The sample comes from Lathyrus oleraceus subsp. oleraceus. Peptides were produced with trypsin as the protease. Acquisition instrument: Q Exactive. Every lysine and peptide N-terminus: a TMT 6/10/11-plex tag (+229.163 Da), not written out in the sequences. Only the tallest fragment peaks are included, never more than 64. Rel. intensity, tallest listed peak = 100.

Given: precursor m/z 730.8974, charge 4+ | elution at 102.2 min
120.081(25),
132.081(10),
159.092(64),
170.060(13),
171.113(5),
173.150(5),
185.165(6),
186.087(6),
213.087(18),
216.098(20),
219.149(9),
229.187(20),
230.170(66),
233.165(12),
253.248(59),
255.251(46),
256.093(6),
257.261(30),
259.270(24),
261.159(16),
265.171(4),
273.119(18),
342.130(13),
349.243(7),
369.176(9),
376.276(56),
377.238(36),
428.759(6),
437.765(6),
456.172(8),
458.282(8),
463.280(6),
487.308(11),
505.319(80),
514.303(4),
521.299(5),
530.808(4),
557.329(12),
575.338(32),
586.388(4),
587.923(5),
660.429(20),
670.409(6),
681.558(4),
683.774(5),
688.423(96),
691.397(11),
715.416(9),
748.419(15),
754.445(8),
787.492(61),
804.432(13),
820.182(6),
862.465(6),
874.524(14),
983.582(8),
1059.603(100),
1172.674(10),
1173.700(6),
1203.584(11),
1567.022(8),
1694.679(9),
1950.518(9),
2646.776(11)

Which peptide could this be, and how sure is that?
{"FPTLVSQGLLFVWPDENGWEK": 0.99}

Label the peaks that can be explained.
1059.603 → b8
688.423 → b4
505.319 → y2
230.170 → tag ion
159.092 → imm(W)
787.492 → b5
376.276 → y1
377.238 → b1
575.338 → b3
120.081 → imm(F)
660.429 → a4
216.098 → internal SQ
213.087 → internal PD
273.119 → internal SQG
261.159 → internal LF
748.419 → y4
874.524 → b6
342.130 → internal PDE
233.165 → internal LF-28
557.329 → b3-18
487.308 → y2-18
1203.584 → y8
691.397 → y3
456.172 → internal PDEN
349.243 → a1
186.087 → internal QG
670.409 → b4-18
862.465 → y5
171.113 → internal GL

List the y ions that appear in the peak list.
y1, y2, y3, y4, y5 and y8.

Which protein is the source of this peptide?
Rieske domain-containing protein (KIW84_074573, A0A9D4VT61, Pisum sativum), residues 194 to 214 (not unique: other genes encoding it, 1).

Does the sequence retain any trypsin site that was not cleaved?
There are none.

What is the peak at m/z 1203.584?
Identity of m/z 1203.584: y8 - the last 8 residues (PDENGWEK), charge 1+.